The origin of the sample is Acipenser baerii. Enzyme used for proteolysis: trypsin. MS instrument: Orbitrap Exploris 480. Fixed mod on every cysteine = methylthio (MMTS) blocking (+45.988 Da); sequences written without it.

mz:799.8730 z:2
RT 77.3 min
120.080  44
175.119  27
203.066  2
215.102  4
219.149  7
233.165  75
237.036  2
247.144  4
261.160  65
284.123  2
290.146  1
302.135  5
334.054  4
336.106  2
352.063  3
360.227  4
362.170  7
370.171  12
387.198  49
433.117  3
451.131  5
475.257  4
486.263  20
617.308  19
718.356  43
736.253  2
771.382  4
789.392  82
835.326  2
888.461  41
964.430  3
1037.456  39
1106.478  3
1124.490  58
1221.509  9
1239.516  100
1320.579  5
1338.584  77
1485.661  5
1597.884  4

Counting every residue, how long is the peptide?
Length: 14 residues.

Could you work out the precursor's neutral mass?
Applying (m/z − 1.00728) × 2 yields 1597.731 Da.

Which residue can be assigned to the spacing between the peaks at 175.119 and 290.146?
Observed difference: 115.027. Matching residue: aspartate (D). Residue mass: 115.027.

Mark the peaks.
mz,ion
120.080,immonium F
175.119,y1
203.066,int DS
215.102,int VD
219.149,int FV-28
233.165,a2
237.036,int SC
247.144,int FV
261.160,b2
284.123,int VDS-18
290.146,y2
302.135,int VDS
334.054,int DSC-18
336.106,int SCV
352.063,int DSC
360.227,b3
362.170,int FVD
370.171,y3-17
387.198,y3
451.131,int VDSC
475.257,b4
486.263,y4
617.308,y5
718.356,y6
771.382,y7-18
789.392,y7
888.461,y8
964.430,b9-18
1037.456,y9
1106.478,y10-18
1124.490,y10
1221.509,y11-18
1239.516,y11
1320.579,y12-18
1338.584,y12
1485.661,y13

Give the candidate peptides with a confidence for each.
LFVDSCVATMVPDR [0.99]